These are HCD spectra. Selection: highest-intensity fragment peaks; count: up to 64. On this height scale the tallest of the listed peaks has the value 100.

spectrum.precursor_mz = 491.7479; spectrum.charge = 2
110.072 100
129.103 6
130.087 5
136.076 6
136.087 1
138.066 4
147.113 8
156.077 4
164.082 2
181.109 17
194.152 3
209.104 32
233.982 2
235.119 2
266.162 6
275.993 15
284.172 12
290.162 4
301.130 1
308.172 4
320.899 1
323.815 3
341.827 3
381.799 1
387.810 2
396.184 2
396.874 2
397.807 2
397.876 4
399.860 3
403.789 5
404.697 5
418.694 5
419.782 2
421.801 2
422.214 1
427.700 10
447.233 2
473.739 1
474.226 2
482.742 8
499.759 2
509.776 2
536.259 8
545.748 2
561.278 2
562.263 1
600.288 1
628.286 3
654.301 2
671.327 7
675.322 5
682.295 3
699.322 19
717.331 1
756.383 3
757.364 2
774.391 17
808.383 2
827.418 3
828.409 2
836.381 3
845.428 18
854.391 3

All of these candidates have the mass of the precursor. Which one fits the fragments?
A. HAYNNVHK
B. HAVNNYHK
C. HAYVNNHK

HAVNNYHK, choice B. Matched b and y ions: 8 for A, 14 for B and 8 for C.

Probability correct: 0.99
What each peak is: 110.072: Imm-H; 129.103: y1-H2O; 130.087: y1-NH3; 136.076: Imm-Y; 147.113: y1; 181.109: a2; 209.104: b2; 266.162: y2-H2O; 284.172: y2; 290.162: b3-H2O; 301.130: internal YH; 308.172: b3; 418.694: b7++; 422.214: b4; 447.233: y3; 482.742: precursor-H2O++; 536.259: b5; 561.278: y4; 671.327: a6; 675.322: y5; 682.295: b6-NH3; 699.322: b6; 757.364: y6-NH3; 774.391: y6; 808.383: a7; 828.409: y7-NH3; 836.381: b7; 845.428: y7